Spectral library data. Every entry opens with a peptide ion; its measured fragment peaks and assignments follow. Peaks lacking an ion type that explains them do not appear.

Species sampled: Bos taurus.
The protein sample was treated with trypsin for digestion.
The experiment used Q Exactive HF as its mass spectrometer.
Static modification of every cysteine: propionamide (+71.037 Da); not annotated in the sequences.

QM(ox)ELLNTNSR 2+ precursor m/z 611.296
Peak: 86.097 / 258 L/I immonium
Peak: 101.071 / 145 a1
Peak: 175.119 / 84 y1
Peak: 259.075 / 412 b2-17
Peak: 388.117 / 637 b3-17
Peak: 477.242 / 187 y4
Peak: 501.200 / 184 b4-17
Peak: 574.256 / 143 y5-17
Peak: 591.283 / 600 y5
Peak: 602.293 / 1000 parent-18^2
Peak: 687.346 / 92 y6-17
Peak: 704.368 / 600 y6
Peak: 817.450 / 215 y7
Peak: 946.491 / 352 y8
Confidence: very strong

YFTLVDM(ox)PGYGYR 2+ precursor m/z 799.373
Peak: 120.081 / 607 F immonium
Peak: 136.075 / 1000 Y immonium
Peak: 175.119 / 420 y1
Peak: 185.165 / 229 int. LV-28
Peak: 187.144 / 243 int. TL-28
Peak: 197.127 / 166 int. TL-18
Peak: 213.159 / 221 int. LV
Peak: 215.139 / 269 int. TL
Peak: 283.144 / 779 a2
Peak: 311.138 / 496 b2
Peak: 394.174 / 306 b3-18
Peak: 412.186 / 391 b3
Peak: 712.344 / 695 y6
Peak: 795.376 / 251 y7-64
Peak: 859.372 / 277 y7
Peak: 910.404 / 328 y8-64
Peak: 974.398 / 651 y8
Peak: 1009.477 / 320 y9-64
Peak: 1073.465 / 274 y9
Peak: 1122.560 / 258 y10-64
Peak: 1223.602 / 215 y11-64
Confidence: very strong

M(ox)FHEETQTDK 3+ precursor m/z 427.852
Peak: 101.071 / 429 Q immonium
Peak: 102.055 / 659 E immonium
Peak: 110.072 / 317 H immonium
Peak: 129.102 / 879 y1-18
Peak: 130.086 / 576 y1-17
Peak: 147.113 / 868 y1
Peak: 262.139 / 317 y2
Peak: 363.187 / 1000 y3
Peak: 368.171 / 364 b3-64
Peak: 406.519 / 443 parent-64^3
Peak: 422.172 / 144 parent-17^3
Peak: 473.233 / 222 y4-18
Peak: 474.219 / 657 y4-17
Peak: 491.248 / 286 y4
Peak: 494.219 / 124 y8^2
Peak: 497.215 / 243 b4-64
Peak: 567.754 / 146 y9^2
Peak: 592.292 / 492 y5
Peak: 626.256 / 147 b5-64
Confidence: very strong